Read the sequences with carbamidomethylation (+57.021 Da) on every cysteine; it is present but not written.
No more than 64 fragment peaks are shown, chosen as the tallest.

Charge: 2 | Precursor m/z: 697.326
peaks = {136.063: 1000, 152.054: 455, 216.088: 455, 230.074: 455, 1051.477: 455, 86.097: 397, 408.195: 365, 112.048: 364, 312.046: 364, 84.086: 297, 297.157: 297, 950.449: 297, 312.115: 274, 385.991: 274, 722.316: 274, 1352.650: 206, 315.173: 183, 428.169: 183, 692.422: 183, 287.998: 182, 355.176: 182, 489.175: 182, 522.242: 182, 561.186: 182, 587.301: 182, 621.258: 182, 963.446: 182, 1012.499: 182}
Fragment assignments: y(6) 722.316, y(8) 950.449, y(9) 1051.477, b(2) 230.074, imm. L/I 86.097
Potential peptides:
- DNITEVTNCATR, probability 0.90
Share of listed intensity explained: 22%
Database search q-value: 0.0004
Protein match: PTS system maltose-specific EIICB component (malP, P54715)
Protein positions: 463-474
Observed mass: 1392.637 Da

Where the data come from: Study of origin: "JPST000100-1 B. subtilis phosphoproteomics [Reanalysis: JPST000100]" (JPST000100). The sample under study is from Bacillus subtilis. Experimental condition: extract: phosphopeptide enrichment. Digestion enzyme: trypsin. MS used: TripleTOF 5600.